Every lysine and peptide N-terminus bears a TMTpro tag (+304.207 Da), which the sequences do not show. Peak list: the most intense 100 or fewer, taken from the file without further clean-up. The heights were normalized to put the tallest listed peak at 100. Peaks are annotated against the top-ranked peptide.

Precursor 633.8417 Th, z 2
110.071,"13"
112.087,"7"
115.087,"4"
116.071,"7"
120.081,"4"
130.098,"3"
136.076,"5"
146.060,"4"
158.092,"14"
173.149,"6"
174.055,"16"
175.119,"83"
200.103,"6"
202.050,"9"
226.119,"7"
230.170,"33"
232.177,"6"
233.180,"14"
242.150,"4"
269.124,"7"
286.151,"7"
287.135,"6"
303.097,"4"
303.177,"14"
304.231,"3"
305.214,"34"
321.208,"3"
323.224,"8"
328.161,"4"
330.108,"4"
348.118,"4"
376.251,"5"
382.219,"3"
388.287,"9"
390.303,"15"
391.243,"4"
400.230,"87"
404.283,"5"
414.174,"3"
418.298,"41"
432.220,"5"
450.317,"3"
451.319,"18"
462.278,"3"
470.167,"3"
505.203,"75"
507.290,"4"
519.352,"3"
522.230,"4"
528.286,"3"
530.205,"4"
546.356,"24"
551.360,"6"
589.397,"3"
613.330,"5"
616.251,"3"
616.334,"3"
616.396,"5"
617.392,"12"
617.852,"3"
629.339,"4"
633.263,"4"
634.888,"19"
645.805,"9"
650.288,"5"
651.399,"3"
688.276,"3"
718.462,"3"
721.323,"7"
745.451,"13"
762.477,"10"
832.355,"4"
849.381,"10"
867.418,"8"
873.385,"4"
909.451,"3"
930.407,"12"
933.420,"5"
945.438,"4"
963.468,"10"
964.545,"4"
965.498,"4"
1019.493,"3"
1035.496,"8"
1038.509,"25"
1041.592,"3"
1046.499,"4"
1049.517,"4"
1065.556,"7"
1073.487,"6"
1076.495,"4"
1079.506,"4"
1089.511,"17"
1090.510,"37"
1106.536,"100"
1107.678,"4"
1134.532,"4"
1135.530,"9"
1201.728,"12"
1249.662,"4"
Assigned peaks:
112.09 immonium R-NH3
158.09 y1-NH3+
175.12 y1+
286.15 y2-H2O+
287.14 y2-NH3+
305.21 cleaved tag
328.16 int. QAQ
390.30 a1+
418.30 b1+
505.20 y3-NH3+
522.23 y3+
546.36 b2+
589.40 a3+
617.39 b3+
650.29 y4+
721.32 y5+
745.45 b4+
832.36 y6-NH3+
849.38 y6+
Candidate: LQAQW(diox)ER (confidence 90%)
Modified residues: dioxidation on W5 | Formula: C49[13C]7H88N14[15N]2O17 | Theoretical neutral mass: 1265.6689 Da | Mass error: -0.0 ppm | Explained intensity: 33% | Bonds covered: 5 of 6 | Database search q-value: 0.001 | Observed mass: 1265.669 Da | Residues whose order the peaks leave open: W5-E6

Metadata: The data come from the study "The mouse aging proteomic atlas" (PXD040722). The analysed material came from Mus musculus. Sample details: strain: C57BL/6J; genotype: wild type; mixed in run: ages 6, 15, 24 and 30 months. Enzymatic digestion was performed using trypsin. Spectrometer: Orbitrap Fusion Lumos.